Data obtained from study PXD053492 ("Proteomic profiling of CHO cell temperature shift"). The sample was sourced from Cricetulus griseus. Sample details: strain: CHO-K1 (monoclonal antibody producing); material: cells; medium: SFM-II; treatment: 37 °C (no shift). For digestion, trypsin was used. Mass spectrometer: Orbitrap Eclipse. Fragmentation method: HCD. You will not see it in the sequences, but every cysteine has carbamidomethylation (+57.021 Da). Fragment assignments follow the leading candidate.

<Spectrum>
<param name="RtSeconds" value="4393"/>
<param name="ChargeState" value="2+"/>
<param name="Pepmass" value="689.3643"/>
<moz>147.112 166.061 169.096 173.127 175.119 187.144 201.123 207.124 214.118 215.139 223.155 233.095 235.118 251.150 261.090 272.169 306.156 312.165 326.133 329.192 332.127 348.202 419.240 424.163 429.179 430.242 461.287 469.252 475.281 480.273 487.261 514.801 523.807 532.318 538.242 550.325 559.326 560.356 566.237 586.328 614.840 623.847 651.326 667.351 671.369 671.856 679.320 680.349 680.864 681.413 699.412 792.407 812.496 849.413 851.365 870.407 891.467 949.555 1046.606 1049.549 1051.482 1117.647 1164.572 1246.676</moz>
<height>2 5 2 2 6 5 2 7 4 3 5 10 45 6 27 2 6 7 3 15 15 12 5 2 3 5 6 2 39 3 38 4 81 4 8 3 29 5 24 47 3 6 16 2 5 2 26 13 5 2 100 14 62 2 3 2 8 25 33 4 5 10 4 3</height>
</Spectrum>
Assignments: y1 at 175.119 | y3 at 329.192 | y4 at 430.242 | y5 at 487.261 | y6 at 586.328 | y7 at 699.412 | y8 at 812.496 | y9 at 949.555 | y9++ at 475.281 | y10 at 1046.606 | y10++ at 523.807 | y11 at 1117.647 | y11++ at 559.326 | y12 at 1246.676 | y12++ at 623.847 | b2 at 261.090 | b3 at 332.127 | b4 at 429.179 | b5 at 566.237 | b6 at 679.320 | b7 at 792.407 | b8 at 891.467 | b10 at 1049.549 | y3-NH3 at 312.165 | y5-H2O at 469.252 | y10-H2O++ at 514.801 | y11-H2O++ at 550.325 | y12-H2O++ at 614.840 | a2 at 233.095 | a5 at 538.242 | a6 at 651.326 | AP internal at 169.096 | PH-CO internal at 207.124 | HI-CO internal at 223.155 | PH internal at 235.118 | HI internal at 251.150 | APH internal at 306.156 | PHI internal at 348.202 | APHI internal at 419.240 | PHII internal at 461.287 | PHIIV internal at 560.356
Potential peptides:
  MEAPHIIVGTPGR 99%
Mods: none | Chemical formula: C60H100N18O17S | Calculated mass: 1376.7235 Da | Mass error: -6.8 ppm | Explained intensity: 90% | Bonds covered: 11 of 12 | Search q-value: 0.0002 | Order not fixed by the main ion series: P11-G12